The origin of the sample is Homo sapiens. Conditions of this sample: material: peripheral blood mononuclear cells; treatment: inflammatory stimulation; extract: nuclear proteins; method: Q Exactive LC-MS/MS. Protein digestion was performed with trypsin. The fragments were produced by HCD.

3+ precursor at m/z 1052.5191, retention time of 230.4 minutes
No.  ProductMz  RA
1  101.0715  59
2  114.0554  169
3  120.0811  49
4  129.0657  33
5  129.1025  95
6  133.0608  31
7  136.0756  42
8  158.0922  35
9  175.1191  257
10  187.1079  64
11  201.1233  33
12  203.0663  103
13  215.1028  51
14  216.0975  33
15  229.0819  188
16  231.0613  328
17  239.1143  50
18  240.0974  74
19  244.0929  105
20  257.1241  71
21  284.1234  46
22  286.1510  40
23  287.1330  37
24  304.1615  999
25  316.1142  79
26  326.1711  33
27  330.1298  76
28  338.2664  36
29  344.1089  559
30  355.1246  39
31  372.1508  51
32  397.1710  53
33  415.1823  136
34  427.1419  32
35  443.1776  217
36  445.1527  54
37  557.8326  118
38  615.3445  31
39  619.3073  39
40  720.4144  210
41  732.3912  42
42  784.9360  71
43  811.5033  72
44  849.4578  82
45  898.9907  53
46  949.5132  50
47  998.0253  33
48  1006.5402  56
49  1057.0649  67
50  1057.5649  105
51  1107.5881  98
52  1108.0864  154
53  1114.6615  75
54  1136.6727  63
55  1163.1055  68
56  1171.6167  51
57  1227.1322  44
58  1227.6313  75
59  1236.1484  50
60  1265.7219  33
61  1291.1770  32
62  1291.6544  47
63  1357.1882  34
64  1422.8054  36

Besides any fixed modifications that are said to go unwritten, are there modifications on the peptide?
Yes. On the peptide: acetylation on the N-terminus.

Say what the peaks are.
y1 +R 175.12 | y2 +E 304.16 | y5 +SLD 619.31 | y6 +L 732.39 | y9 +LIR 1114.66 | y9++ 557.83 | y10++ +D 615.34 | y12++ +PL 720.41 | y13++ +E 784.94 | y14++ +E 849.46 | y15++ +V 898.99 | y16++ +T 949.51 | y17++ +N 1006.54 | y18++ +T 1057.06 | y19++ +T 1107.59 | y20++ +Q 1171.62 | y23++ +DQQ 1357.19 | b1 +(+42.01)-A 114.06 | b2 +D 229.08 | b3 +D 344.11 | b4 +V 443.18 | y1-NH3 158.09 | y2-H2O 286.15 | y2-NH3 287.13 | y12-NH3 1422.81 | y17-NH3++ 998.03 | y20-NH3++ 1163.11 | y21-NH3++ 1227.13 | a3 316.11 | a4 415.18 | int DV-CO 187.11 | int TV 201.12 | int DD-CO 203.07 | int DV 215.10 | int TN 216.10 | int DD 231.06 | int DQ 244.09 | int QQ 257.12 | int PLD 326.17 | int DDV 330.13 | int DQQ 372.15 | immonium Q 101.07 | y18++ isotope 1057.56 | y19++ isotope 1108.09 | y21-NH3++ isotope 1227.63

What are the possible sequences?
(+42.01)-ADDVDQQQTTNTVEEPLDLIRLSLDER (very strong, 99%)